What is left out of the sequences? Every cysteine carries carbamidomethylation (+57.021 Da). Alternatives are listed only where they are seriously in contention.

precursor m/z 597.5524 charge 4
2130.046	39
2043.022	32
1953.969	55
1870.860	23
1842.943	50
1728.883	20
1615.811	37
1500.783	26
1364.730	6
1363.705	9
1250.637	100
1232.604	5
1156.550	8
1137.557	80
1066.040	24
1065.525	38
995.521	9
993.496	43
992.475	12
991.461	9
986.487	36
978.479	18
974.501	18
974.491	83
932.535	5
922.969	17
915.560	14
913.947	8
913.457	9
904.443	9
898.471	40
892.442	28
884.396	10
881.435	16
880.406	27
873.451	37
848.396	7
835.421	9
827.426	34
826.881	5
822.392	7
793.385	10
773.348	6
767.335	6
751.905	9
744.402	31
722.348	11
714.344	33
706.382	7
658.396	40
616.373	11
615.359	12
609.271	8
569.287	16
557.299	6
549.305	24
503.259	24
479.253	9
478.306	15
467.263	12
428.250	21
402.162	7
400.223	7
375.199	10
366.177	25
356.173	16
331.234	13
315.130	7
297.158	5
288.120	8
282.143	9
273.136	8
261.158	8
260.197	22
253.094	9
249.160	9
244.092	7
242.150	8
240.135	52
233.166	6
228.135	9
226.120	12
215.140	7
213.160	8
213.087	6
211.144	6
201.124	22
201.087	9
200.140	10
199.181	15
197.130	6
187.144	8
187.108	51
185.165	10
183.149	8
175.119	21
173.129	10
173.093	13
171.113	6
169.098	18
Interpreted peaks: [(260.197, "y2"), (331.234, "y3"), (478.306, "y4"), (615.359, "y5"), (744.402, "y6"), (873.451, "y7"), (974.491, "y8"), (1363.705, "y11"), (1500.783, "y12"), (1615.811, "y13"), (1728.883, "y14"), (1842.943, "y15"), (986.487, "y16(2+)"), (2043.022, "y17"), (2130.046, "y18"), (1065.525, "y18(2+)"), (1137.557, "b11"), (569.287, "b11(2+)"), (1250.637, "b12"), (822.392, "b15(2+)"), (913.457, "y15-NH3(2+)"), (1953.969, "y16-H2O"), (240.135, "b3-H2O"), (1232.604, "b12-H2O"), (169.098, "internal SV-H2O"), (173.093, "internal AE-CO"), (187.108, "internal SV"), (200.140, "internal NI-CO"), (201.087, "internal AE"), (228.135, "internal NI"), (244.092, "internal EN"), (253.094, "internal DH"), (288.120, "internal SAE"), (315.130, "internal AEN"), (356.173, "internal HFA"), (366.177, "internal IDH"), (402.162, "internal SAEN")]
Best hit: ASVSAENIDHILYTEEHFALK
Assignment confidence: 99%
Alternative assignments: none close
Molecular formula: C107H163N27O35 | Precursor error: +0.0 ppm | Backbone bonds with an ion: 17 of 20 | Protein: Zgc:85777 (zgc:85777, Q6NWF0) | Residues: 40-60 | Precursor neutral mass: 2386.180 Da | Order not shown by the fragments: A1-V3, L20-K21

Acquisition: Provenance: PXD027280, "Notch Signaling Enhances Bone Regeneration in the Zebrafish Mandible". Sample organism: Danio rerio. The sample: material: regenerating mandible tissue. The sample was digested using trypsin. Run on Q Exactive HF. The peak lists were processed by MaxQuant, which moves fragments of known charge to their 1+ m/z.